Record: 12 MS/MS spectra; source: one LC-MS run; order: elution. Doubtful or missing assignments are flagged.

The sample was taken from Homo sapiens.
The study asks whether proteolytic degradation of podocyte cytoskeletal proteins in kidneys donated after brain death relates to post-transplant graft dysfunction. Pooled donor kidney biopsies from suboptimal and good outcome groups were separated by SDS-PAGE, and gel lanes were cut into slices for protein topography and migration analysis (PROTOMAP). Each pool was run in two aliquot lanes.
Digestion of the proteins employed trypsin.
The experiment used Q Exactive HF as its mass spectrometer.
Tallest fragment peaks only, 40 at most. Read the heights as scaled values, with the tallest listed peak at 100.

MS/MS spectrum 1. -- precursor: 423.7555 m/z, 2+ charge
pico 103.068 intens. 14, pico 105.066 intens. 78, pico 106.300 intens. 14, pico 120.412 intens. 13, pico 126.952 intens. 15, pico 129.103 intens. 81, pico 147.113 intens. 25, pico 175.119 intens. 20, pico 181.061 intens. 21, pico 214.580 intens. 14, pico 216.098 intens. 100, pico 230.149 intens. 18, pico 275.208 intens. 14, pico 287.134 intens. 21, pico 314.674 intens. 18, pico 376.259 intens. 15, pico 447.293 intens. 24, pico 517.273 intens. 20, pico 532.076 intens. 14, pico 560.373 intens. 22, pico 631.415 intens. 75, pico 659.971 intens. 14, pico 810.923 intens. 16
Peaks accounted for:
- y1-H2O+, 129.10
- y1+, 147.11
- b2+, 216.10
- internal TK, 230.15
- y2+, 275.21
- b3+, 287.13
- y3+, 376.26
- y4+, 447.29
- y5+, 560.37
- y6+, 631.42
Candidates:
- SQAIATKK (99%)
Modified residues: none
Calculated mass: 845.4971 Da
Share of listed intensity explained: 59%
Bond coverage: 6 of 7
Taxon: Homo sapiens
Precursor neutral mass: 845.496 Da

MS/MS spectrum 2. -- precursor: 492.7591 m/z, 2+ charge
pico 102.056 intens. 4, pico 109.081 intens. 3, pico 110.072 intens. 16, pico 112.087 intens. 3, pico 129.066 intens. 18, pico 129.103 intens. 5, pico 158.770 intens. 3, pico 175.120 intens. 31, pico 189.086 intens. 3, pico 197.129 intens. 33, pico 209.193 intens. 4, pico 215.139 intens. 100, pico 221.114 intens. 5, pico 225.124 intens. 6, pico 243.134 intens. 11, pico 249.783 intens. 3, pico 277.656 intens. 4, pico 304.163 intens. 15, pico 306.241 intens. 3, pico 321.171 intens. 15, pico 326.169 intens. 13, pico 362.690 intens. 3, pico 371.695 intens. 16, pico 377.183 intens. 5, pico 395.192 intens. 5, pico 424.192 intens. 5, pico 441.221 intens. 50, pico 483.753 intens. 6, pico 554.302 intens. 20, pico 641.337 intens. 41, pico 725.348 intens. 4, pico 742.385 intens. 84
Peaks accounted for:
- a1+, 102.06
- Imm-H, 110.07
- Imm-R-NH3, 112.09
- y1+, 175.12
- internal TS, 189.09
- a2+, 215.14
- b2-H2O+, 225.12
- b2+, 243.13
- y4++, 277.66
- y2+, 304.16
- y5++, 321.17
- b3-H2O+, 326.17
- y6-H2O++, 362.69
- y6++, 371.70
- y3-NH3+, 424.19
- y3+, 441.22
- precursor-H2O++, 483.75
- y4+, 554.30
- y5+, 641.34
- y6+, 742.39
Candidates:
- EITSLHER (99%)
Modified residues: none
Calculated mass: 983.5036 Da
Share of listed intensity explained: 83%
Bond coverage: 6 of 7
Taxon: Homo sapiens
Precursor neutral mass: 983.504 Da

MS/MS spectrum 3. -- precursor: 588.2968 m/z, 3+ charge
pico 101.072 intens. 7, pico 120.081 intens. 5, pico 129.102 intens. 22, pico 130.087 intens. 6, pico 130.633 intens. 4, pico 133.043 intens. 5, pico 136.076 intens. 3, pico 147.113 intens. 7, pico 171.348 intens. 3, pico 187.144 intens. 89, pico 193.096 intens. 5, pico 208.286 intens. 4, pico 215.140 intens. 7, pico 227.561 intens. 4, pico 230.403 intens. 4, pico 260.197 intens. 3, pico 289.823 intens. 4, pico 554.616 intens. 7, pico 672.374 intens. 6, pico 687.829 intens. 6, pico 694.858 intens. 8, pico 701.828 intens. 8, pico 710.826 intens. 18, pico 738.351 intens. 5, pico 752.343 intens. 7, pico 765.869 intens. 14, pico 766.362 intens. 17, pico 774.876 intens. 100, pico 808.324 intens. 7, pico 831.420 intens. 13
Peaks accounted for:
- Imm-Q, 101.07
- y1-H2O+, 129.10
- y1-NH3+, 130.09
- Imm-C(cam), 133.04
- y1+, 147.11
- a2+, 187.14
- b2+, 215.14
- y2+, 260.20
- y13+++, 554.62
- b11++, 687.83
- y11++, 694.86
- b12++, 752.34
- y12-H2O++, 765.87
- y12-NH3++, 766.36
- y12++, 774.88
- y13++, 831.42
Candidates:
- TLC[+57.0215]SRVEEQDREIK (90%)
Modified residues: carbamidomethylation on C3
Calculated mass: 1761.8679 Da
Share of listed intensity explained: 80%
Bond coverage: 6 of 13
Taxon: Homo sapiens
Precursor neutral mass: 1761.869 Da

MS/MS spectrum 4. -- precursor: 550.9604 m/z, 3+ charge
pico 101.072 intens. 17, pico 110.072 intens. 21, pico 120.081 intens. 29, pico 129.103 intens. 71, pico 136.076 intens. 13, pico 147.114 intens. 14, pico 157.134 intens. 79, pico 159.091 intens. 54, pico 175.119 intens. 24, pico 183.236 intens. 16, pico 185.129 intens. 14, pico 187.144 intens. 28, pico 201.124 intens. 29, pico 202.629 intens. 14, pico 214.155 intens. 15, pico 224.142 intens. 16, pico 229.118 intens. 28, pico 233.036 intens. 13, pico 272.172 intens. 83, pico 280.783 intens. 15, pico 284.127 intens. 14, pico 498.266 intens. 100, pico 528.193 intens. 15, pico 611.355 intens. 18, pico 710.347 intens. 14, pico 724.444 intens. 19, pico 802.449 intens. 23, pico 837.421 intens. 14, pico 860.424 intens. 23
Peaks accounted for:
- a2+, 157.13
- y1+, 175.12
- b2+, 185.13
- y2+, 272.17
- internal APD, 284.13
- y4+, 498.27
- internal PDAED, 528.19
- y5+, 611.36
- y6+, 724.44
Candidates:
- LAPDAEDSKLLPEPR (90%)
Modified residues: none
Calculated mass: 1649.8625 Da
Share of listed intensity explained: 44%
Bond coverage: 6 of 14
Taxon: Homo sapiens
Precursor neutral mass: 1649.859 Da

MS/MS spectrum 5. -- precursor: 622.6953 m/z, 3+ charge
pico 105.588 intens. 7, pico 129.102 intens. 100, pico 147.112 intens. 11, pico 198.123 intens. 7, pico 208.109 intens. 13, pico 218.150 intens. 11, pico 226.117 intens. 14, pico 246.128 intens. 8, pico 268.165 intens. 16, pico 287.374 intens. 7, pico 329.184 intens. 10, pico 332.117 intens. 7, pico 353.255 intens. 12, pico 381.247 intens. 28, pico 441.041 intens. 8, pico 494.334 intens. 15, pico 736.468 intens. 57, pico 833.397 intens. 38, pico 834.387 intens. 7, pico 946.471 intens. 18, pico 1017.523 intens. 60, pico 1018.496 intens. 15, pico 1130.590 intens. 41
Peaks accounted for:
- y1-H2O+, 129.10
- y1+, 147.11
- y2+, 218.15
- b2-NH3+, 226.12
- internal PLG, 268.17
- y3-H2O+, 329.18
- internal PLGL, 381.25
- internal PLGLI, 494.33
- b7+, 736.47
- y7+, 833.40
- y8+, 946.47
- y9+, 1017.52
- y10+, 1130.59
Candidates:
- KNPLGLIIALDENKEAK (90%)
Modified residues: none
Calculated mass: 1865.0622 Da
Share of listed intensity explained: 82%
Bond coverage: 6 of 16
Taxon: Homo sapiens
Precursor neutral mass: 1865.064 Da

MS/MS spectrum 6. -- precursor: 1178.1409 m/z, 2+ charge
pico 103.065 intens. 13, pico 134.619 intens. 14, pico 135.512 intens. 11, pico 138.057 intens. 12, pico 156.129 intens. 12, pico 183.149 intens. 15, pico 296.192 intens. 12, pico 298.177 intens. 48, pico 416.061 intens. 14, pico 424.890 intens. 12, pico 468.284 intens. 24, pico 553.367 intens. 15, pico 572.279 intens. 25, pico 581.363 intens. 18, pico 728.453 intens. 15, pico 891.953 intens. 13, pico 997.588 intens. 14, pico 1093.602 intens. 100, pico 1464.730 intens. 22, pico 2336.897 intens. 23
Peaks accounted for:
- b3+, 298.18
- b5+, 468.28
- y5+, 572.28
- b6+, 581.36
- y10+, 1093.60
Candidates:
- SPLLGIFYGSNLPPTIISHSNK (60%)
- something unlisted (40%)
Precursor neutral mass: 2354.267 Da

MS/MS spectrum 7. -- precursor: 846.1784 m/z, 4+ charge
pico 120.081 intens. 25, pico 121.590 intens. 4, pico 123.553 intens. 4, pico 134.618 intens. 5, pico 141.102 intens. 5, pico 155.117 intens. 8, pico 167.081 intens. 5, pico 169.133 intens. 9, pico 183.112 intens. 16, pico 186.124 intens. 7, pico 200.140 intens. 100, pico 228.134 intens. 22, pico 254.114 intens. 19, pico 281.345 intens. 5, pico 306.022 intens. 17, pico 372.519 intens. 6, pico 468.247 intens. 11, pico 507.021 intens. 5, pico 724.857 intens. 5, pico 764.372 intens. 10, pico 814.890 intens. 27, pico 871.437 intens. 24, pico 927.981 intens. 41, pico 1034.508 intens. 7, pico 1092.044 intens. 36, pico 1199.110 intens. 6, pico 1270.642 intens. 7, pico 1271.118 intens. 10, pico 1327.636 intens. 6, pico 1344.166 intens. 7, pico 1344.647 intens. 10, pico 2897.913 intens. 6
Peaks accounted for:
- Imm-F, 120.08
- a2+, 200.14
- b2+, 228.13
- y7++, 468.25
- y12++, 764.37
- y13++, 814.89
- y14++, 871.44
- y15++, 927.98
- y18++, 1092.04
- y22++, 1270.64
- y10+, 1327.64
- y23++, 1344.17
Candidates:
- NLPSSPVFGSNVDNVLLTAEYQTSNRFHFK (90%)
Modified residues: none
Calculated mass: 3380.6790 Da
Share of listed intensity explained: 67%
Bond coverage: 10 of 29
Taxon: Homo sapiens
Precursor neutral mass: 3380.684 Da

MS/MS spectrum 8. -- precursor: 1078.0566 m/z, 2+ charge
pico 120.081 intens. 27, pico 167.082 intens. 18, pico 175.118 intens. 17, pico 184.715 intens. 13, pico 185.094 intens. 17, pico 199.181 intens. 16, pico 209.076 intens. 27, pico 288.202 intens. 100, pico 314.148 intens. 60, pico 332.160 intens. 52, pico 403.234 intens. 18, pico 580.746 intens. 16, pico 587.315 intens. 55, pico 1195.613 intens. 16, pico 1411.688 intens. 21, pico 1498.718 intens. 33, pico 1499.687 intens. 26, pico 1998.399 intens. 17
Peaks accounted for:
- Imm-F, 120.08
- internal PS-H2O, 167.08
- y1+, 175.12
- internal PS, 185.09
- a2+, 199.18
- y2+, 288.20
- internal PSF-H2O, 314.15
- internal PSF, 332.16
- y3+, 403.23
- y5+, 587.32
- y10+, 1195.61
- y12+, 1411.69
- y13+, 1498.72
Candidates:
- LLPSFVSSENAFYLSPDIR (90%)
Modified residues: none
Calculated mass: 2154.0997 Da
Share of listed intensity explained: 82%
Bond coverage: 7 of 18
Taxon: Homo sapiens
Precursor neutral mass: 2154.099 Da

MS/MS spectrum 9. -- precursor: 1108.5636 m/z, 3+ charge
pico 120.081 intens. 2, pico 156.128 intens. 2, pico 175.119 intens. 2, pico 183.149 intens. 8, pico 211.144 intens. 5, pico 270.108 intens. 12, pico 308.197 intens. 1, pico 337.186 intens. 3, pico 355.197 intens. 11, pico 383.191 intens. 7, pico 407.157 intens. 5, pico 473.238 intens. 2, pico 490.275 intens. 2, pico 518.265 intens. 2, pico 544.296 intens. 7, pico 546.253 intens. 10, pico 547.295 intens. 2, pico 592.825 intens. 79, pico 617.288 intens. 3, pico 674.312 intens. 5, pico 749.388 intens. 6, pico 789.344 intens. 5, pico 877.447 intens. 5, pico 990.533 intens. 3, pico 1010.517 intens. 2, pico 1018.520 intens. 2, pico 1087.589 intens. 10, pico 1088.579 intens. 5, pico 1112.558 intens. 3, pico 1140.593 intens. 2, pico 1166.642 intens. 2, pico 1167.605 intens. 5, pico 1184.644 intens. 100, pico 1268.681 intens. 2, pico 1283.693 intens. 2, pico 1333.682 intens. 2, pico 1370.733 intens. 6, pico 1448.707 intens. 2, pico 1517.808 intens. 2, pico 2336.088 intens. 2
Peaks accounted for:
- Imm-F, 120.08
- y1+, 175.12
- internal PL-CO, 183.15
- internal PL, 211.14
- b3+, 270.11
- internal PPL, 308.20
- a4+, 355.20
- b4+, 383.19
- internal YQD, 407.16
- y4+, 490.28
- y10++, 544.30
- b5+, 546.25
- y5+, 547.30
- y11++, 592.83
- internal PLYQD, 617.29
- b6+, 674.31
- y7+, 749.39
- b7+, 789.34
- y8+, 877.45
- y9+, 990.53
- y10+, 1087.59
- b10+, 1112.56
- y11-H2O+, 1166.64
- y11-NH3+, 1167.61
- y11+, 1184.64
- y12+, 1283.69
- y13+, 1370.73
- y14+, 1517.81
Candidates:
- DGPLYQDPLLGKFC[+57.0215]TTFSVPPLQTTGPFAR (99%)
Modified residues: carbamidomethylation on C14
Calculated mass: 3322.6696 Da
Share of listed intensity explained: 92%
Bond coverage: 17 of 29
Taxon: Homo sapiens
Precursor neutral mass: 3322.669 Da

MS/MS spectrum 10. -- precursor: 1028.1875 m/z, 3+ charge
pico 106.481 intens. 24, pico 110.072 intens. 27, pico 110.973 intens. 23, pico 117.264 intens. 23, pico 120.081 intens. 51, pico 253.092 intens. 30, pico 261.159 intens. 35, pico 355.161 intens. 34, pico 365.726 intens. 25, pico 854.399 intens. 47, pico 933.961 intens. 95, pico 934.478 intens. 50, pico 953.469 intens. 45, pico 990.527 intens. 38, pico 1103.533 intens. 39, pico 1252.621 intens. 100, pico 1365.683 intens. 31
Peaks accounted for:
- Imm-H, 110.07
- Imm-F, 120.08
- internal HD, 253.09
- b2+, 261.16
- internal PEQ, 355.16
- y8+, 854.40
- y17++, 933.96
- y9+, 953.47
- y18++, 990.53
- b9+, 1103.53
- y12+, 1252.62
Candidates:
- FLVHDSFWALPEQFLGNKVDSYGGSLR (60%)
- something unlisted (40%)
Precursor neutral mass: 3081.541 Da

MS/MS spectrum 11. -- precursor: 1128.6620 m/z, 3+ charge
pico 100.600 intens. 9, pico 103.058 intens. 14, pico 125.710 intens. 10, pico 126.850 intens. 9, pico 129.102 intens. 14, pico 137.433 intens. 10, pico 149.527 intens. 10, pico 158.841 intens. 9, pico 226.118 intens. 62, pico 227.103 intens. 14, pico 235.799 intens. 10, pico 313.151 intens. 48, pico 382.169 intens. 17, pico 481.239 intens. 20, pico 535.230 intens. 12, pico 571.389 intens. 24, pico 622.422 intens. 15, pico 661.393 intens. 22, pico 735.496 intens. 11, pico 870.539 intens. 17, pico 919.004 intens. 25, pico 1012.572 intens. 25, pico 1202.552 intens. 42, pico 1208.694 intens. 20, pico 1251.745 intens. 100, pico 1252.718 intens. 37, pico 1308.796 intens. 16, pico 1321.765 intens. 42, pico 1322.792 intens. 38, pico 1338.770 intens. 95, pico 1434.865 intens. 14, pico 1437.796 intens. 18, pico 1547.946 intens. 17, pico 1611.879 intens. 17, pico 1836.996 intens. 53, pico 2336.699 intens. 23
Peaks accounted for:
- internal PQ, 226.12
- y5+, 571.39
- b12++, 661.39
- y8+, 870.54
- y18++, 919.00
- b9+, 1012.57
- b11+, 1208.69
- y12+, 1251.75
- b12+, 1321.77
- y13+, 1338.77
- b13+, 1434.87
- b14+, 1547.95
- y16+, 1611.88
- y18+, 1837.00
Candidates:
- LLMDINLKAPVIIIPQSSVSPNAVIADLGLIR (90%)
Modified residues: none
Calculated mass: 3382.9626 Da
Share of listed intensity explained: 57%
Bond coverage: 10 of 31
Taxon: Homo sapiens
Precursor neutral mass: 3382.964 Da

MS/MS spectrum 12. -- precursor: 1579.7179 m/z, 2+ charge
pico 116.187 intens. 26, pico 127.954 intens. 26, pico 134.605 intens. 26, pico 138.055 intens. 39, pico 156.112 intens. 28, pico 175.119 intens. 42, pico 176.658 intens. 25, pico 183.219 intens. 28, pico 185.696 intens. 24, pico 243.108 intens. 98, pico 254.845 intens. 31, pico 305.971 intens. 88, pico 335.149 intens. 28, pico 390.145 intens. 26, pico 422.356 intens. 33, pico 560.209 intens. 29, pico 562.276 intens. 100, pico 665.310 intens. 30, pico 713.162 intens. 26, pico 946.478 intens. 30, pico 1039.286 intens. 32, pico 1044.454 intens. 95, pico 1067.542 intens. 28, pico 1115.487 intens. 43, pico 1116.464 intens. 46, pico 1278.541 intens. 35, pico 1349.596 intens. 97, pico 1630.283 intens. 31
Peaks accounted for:
- y1+, 175.12
- b2+, 243.11
- b3+, 390.15
- b5-H2O+, 560.21
- y4+, 562.28
- y8+, 1044.45
- y9+, 1115.49
- y10+, 1278.54
- y11+, 1349.60
Candidates:
- NQM[+15.9949]STIAGDC[+57.0215]LLSAAFIAYAGYFDQQMR (90%)
Modified residues: oxidation on M3 and carbamidomethylation on C10
Calculated mass: 3157.4307 Da
Share of listed intensity explained: 48%
Bond coverage: 8 of 27
Taxon: Homo sapiens
Precursor neutral mass: 3157.421 Da